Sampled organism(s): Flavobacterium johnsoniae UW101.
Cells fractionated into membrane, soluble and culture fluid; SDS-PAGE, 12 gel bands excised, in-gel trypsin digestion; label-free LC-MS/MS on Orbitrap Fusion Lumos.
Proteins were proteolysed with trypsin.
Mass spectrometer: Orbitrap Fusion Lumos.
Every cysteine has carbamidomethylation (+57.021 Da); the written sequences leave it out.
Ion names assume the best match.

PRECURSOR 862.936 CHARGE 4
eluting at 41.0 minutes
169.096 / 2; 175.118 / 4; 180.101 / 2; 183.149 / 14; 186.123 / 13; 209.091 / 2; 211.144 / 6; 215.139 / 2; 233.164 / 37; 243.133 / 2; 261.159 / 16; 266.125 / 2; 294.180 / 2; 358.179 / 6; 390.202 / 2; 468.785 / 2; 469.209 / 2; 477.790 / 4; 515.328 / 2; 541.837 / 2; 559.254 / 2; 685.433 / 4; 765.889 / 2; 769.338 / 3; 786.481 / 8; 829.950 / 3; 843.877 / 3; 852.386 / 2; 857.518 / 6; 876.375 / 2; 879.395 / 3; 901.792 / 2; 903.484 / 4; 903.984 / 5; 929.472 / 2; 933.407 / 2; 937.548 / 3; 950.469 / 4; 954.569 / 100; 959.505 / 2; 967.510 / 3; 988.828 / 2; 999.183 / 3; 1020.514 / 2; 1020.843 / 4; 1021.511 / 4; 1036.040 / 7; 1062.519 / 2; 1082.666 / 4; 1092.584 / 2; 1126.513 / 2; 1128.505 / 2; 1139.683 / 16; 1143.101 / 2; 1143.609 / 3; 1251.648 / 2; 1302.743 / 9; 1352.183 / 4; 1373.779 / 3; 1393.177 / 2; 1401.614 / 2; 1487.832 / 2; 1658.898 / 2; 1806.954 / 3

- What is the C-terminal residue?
  Arginine (R).

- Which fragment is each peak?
  175.12 y1 | 515.33 y4 | 685.43 y6 | 786.48 y7 | 857.52 y8 | 954.57 y9 | 477.79 y9^2 | 1082.67 y10 | 541.84 y10^2 | 1139.68 y11 | 1302.74 y12 | 1373.78 y13 | 1487.83 y14 | 1658.90 y16 | 829.95 y16^2 | 903.48 y17^2 | 967.51 y18^2 | 1036.04 y19^2 | 1092.58 y20^2 | 1143.10 y21^2 | 950.47 y26^3 | 1020.51 y28^3 | 261.16 b2 | 390.20 b3 | 937.55 y9-NH3 | 468.79 y9-H2O^2 | 233.16 a2 | 169.10 internal PA | 183.15 internal PI-CO | 186.12 internal GK | 211.14 internal PI | 215.14 internal TI | 243.13 internal LE | 266.13 internal HQ | 358.18 internal PIM(ox) | 559.25 internal PIM(ox)SN | 903.98 y17^2 iso1 | 1020.84 y28^3 iso1 | 1143.61 y21^2 iso1

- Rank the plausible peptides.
  FLEPIM(ox)SNSETIHQFGNNAYGKPATGLNILR (firm)

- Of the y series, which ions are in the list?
  y1, y4, y6, y7, y8, y9, y10, y11, y12, y13, y14, y16, y17, y18, y19, y20, y21, y26 and y28.

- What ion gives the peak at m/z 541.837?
  m/z 541.837 is due to y10^2, that is, the last 10 residues (KPATGLNILR), charge 2+.